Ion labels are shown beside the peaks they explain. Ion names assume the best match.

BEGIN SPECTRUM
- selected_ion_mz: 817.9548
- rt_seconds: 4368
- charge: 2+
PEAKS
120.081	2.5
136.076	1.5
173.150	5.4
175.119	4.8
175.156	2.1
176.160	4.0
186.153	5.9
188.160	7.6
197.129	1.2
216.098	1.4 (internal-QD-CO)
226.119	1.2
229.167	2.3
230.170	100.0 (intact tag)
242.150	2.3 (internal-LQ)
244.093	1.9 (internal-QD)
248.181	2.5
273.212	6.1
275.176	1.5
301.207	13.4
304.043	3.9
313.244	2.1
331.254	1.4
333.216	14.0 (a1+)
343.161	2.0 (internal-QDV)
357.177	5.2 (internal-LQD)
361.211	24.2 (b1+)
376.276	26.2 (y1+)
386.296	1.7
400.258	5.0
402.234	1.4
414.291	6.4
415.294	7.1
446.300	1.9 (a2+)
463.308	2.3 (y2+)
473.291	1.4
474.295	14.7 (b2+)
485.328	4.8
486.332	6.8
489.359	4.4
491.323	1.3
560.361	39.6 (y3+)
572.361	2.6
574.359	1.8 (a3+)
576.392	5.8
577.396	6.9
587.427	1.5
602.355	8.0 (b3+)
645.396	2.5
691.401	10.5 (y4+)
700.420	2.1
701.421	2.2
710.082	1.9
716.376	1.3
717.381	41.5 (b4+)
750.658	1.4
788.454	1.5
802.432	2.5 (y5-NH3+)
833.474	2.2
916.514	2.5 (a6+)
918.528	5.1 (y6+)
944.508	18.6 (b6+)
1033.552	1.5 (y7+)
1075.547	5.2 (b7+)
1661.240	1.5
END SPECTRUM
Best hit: [+229.1629]-MLQDVQMPSK[+229.1629] (99%)
Mods: a TMT 6/10/11-plex tag on the N-terminus and a TMT 6/10/11-plex tag on K10; Chemical formula: C65[13C]8H125N15[15N]2O20S2; Calculated monoisotopic mass: 1633.8937 Da; Explained intensity: 70%; Bond coverage: 8 of 9; Order taken from the database: V5-Q6
Likely interfering peptide: [+229.1629]-ALASQLQDSLK[+229.1629]/2 at m/z 816.49, with b2+ 414.291, b3+ 485.328, y2+ 489.359, b4+ 572.361, y3+ 576.392, b5+ 700.420

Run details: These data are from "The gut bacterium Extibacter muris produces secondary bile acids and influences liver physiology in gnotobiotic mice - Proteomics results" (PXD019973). In terms of species, the sample is from Mus musculus. Recorded for this sample: material: liver. Digestion: trypsin. The mass spectrometer was Q Exactive HF.